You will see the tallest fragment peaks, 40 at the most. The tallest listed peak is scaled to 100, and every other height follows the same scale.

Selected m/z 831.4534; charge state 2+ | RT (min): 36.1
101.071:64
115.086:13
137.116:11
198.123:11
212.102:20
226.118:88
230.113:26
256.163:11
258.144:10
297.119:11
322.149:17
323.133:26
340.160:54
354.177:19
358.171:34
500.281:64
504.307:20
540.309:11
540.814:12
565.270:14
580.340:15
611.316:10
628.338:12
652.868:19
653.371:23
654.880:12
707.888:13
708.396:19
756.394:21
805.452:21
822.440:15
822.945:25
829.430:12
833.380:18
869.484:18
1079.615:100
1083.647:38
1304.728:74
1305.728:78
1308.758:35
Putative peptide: QTQPQPLLQQPQQK, very high, 99%
PTMs: none | Chemical formula: C72H120N22O23 | Monoisotopic mass: 1660.8897 Da | Precursor mass error: +1.6 ppm | Source protein: Cell division cycle and apoptosis regulator protein 1 (CCAR1, Q8IX12) | Position in protein: 262-275 | Taxon: Homo sapiens | Observed mass: 1660.892 Da | Residues the ladder does not order: Q1-T2, P4-Q5, P6-L7, P11-K14
Ions assigned: 101.071 a1, 198.123 int(QP-CO), 212.102 b2-H2O, 226.118 int(QP), 230.113 b2, 258.144 y2-NH3, 340.160 b3-H2O, 354.177 int(QPQ), 358.171 b3, 500.281 y4, 540.309 y9 2+, 540.814 y9 2+ iso1, 565.270 b5-H2O, 580.340 int(PLLQQ), 611.316 y5-NH3, 628.338 y5, 652.868 y11 2+, 653.371 y11 2+ iso1, 756.394 y6, 822.440 parent-H2O 2+, 822.945 parent-H2O 2+ iso1, 869.484 y7, 1079.615 y9, 1304.728 y11, 1305.728 y11 iso1

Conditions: The sample material stems from Homo sapiens. Sample details: extract: whole proteome; method: triplex SILAC (light/medium/heavy), basic reversed-phase fractionation, Q Exactive; silac mix: light lenalidomide 1 uM, medium lenalidomide 10 uM, heavy DMSO; fraction: 20. Fragmentation | HCD.